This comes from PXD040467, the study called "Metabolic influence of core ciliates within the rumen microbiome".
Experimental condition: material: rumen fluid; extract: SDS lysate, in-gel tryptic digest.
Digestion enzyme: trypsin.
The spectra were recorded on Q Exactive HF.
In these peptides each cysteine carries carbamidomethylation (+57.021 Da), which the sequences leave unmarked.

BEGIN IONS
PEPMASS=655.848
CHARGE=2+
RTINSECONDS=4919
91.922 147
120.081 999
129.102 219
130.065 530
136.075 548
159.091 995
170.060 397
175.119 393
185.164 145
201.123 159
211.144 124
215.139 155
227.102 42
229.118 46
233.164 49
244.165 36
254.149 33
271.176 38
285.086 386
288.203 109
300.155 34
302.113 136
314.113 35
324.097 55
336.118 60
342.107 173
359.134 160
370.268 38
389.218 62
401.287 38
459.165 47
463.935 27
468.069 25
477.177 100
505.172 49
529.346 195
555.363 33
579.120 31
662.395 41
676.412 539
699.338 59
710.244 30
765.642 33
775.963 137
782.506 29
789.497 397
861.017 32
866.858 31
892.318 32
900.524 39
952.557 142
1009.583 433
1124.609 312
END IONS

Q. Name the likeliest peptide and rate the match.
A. WDGYLFQLLR (confidence 0.99)

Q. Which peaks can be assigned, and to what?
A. {"175.12": "y1", "288.20": "y2", "401.29": "y3", "529.35": "y4", "676.41": "y5", "789.50": "y6", "952.56": "y7", "1009.58": "y8", "1124.61": "y9", "302.11": "b2", "359.13": "b3", "271.18": "y2-NH3", "336.12": "int(DGY)", "389.22": "int(LFQ)", "120.08": "immonium F", "136.08": "immonium Y", "159.09": "immonium W"}

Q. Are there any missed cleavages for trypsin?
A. No missed cleavages.

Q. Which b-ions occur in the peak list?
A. b2 and b3.